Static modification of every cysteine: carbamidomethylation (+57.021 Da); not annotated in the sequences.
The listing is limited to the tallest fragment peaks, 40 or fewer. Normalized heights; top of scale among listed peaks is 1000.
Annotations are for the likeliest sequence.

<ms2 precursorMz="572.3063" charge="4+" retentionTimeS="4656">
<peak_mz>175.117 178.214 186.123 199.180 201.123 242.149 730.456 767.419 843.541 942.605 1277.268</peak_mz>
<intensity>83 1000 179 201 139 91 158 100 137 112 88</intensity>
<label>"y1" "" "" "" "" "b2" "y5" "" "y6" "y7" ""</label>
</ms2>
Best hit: IQSGHSLEGCFQVIK[+114.0429]LLSR
Confidence: 0.90
Mods: a diglycine remnant of ubiquitin on K15
Chemical formula: C99H164N30O30S
Monoisotopic mass: 2285.1950 Da
Intensity explained: 25%
Backbone bonds with an ion: 5 of 18
Species: Homo sapiens

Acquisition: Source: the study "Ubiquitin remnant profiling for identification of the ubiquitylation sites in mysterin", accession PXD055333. The biological material was derived from Homo sapiens. The study maps ubiquitylation sites in the ubiquitin ligase mysterin by ubiquitin remnant (K-ε-GG) profiling. HEK293T cells transiently expressed FLAG-tagged wild-type mysterin or its RING finger, RZ finger, ATPase, or combined mutants, or an empty mock control, each in duplicate. Conditions of this sample: strain: HEK293T; material: cells; genotype: mysterin wild type overexpression; extract: K-ε-GG ubiquitin remnant peptide enrichment. The protease here was trypsin. For these measurements the instrument was Orbitrap Fusion Lumos and fragmentation was done by HCD.